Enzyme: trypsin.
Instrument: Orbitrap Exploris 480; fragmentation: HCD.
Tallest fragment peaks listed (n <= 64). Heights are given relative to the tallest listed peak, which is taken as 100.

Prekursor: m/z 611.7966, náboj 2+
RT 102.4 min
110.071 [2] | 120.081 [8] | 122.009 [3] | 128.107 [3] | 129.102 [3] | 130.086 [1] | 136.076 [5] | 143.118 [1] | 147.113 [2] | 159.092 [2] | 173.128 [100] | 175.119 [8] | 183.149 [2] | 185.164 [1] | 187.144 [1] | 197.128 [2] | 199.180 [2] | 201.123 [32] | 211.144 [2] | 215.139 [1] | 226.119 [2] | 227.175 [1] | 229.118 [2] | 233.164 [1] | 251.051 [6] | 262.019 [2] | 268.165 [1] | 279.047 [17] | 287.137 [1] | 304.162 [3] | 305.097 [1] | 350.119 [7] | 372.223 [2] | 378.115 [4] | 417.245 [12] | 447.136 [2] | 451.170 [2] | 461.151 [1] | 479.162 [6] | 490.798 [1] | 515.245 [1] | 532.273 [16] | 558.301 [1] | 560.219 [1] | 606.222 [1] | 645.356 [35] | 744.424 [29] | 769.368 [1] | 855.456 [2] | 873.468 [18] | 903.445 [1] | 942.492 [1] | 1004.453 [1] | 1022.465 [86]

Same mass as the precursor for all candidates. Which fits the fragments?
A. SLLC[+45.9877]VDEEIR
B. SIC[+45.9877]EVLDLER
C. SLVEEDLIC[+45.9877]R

B, namely SIC[+45.9877]EVLDLER. Tally of matched b and y ions: 4 for A, 11 for B and 3 for C.

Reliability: 0.99
Ions assigned:
a2 173.128
y8 1022.465
y5 645.356
b2 201.123
y6 744.424
y7 873.468
int. C[+45.9877]E 279.047
y4 532.273
y3 417.245
y1 175.119
b3 350.119
int. C[+45.9877]E-CO 251.051
b4 479.162
int. C[+45.9877]EV 378.115
y2 304.162
int. EV 229.118
a4 451.170
y7-H2O 855.456
b4-H2O 461.151
y8-H2O 1004.453
y2-NH3 287.137
y4-NH3 515.245
b5-H2O 560.219